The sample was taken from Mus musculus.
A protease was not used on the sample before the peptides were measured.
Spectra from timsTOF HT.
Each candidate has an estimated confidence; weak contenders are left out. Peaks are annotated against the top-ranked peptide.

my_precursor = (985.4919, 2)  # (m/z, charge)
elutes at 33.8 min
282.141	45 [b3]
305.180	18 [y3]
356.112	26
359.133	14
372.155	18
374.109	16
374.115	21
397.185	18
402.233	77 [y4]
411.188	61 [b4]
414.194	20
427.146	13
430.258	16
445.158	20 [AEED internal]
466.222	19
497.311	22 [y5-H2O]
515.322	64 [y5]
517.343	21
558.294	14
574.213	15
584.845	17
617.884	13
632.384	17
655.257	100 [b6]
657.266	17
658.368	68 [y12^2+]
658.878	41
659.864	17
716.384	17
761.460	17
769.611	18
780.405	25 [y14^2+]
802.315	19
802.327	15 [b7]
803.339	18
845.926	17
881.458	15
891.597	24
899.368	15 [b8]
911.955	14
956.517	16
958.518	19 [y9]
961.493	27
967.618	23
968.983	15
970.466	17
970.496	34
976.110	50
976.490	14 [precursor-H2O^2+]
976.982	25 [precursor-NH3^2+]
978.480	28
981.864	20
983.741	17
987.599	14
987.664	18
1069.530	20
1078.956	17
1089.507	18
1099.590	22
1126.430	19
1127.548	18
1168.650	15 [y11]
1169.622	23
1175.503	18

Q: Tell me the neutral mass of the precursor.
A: The neutral mass is 1968.969 Da, from (m/z − 1.00728) × 2.

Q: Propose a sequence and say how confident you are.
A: [Gln->pyro-Glu]-QVAEEDFPLAEKDLPSAK
Estimated probability: 99%

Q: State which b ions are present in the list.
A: b3, b4, b6, b7 and b8.

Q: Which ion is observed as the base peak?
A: At m/z 655.257: b6, corresponding to the first 6 residues (QVAEED), charge 1+.